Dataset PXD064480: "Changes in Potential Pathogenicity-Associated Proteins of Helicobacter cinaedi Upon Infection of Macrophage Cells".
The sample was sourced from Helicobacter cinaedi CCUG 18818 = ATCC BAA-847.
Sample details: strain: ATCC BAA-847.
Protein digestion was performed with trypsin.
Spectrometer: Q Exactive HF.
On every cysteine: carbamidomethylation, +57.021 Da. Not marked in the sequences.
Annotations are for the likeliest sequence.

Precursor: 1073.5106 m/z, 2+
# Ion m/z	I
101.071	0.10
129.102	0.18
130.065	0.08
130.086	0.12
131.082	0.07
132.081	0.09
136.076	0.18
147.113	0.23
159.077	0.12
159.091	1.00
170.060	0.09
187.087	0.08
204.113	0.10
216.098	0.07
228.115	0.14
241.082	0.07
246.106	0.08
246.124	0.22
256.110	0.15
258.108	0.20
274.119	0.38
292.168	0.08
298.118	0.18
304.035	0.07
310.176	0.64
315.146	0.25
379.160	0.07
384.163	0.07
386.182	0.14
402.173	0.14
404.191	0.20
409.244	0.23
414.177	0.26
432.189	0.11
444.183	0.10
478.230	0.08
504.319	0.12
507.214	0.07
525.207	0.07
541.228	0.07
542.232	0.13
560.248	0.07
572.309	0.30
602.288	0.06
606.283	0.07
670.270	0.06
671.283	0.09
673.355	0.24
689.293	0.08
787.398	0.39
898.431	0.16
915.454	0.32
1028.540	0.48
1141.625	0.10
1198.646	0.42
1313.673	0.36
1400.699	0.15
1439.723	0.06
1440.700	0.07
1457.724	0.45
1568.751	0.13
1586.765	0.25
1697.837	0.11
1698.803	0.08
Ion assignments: {"y(1) +K": 147.113, "y(2) +Y": 310.176, "y(3) +V": 409.244, "y(4) +Y": 572.309, "y(5) +T": 673.355, "y(6) +N": 787.398, "y(7) +Q": 915.454, "y(8) +L": 1028.540, "y(9) +I": 1141.625, "y(10) +G": 1198.646, "y(11) +N[Deamidated]": 1313.673, "y(12) +S": 1400.699, "y(13) +G": 1457.724, "y(14) +E": 1586.765, "b(2) +SA": 159.077, "b(3) +S": 246.106, "b(4) +W": 432.189, "b(5) +Q": 560.248, "b(6) +E": 689.293, "y(1)-H2O": 129.102, "y(1)-NH3": 130.086, "y(2)-H2O": 292.168, "y(7)-NH3": 898.431, "y(13)-H2O": 1439.723, "y(13)-NH3": 1440.700, "y(14)-H2O": 1568.751, "b(4)-H2O": 414.177, "b(5)-H2O": 542.232, "b(6)-H2O": 671.283, "a(2)": 131.082, "a(4)": 404.191, "int. NT": 216.098, "int. SW-CO": 246.124, "int. SW-H2O": 256.110, "int. QE": 258.108, "int. SW": 274.119, "int. WQ": 315.146, "int. NTY": 379.160, "int. NTYV": 478.230, "imm(Q)": 101.071, "imm(Y)": 136.076, "imm(W)": 159.091}
Best candidate: SASWQEGSN[Deamidated]GILQNTYVYK [99%]
Modifications: deamidation on N9 | Molecular formula: C95H140N24O33 | Calculated mass: 2145.0015 Da | Bond coverage: 17 of 18 | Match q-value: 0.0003 | Source protein: Periplasmic protein (HCBAA847_1243, A0AAI8MNH4) | Neutral mass: 2145.007 Da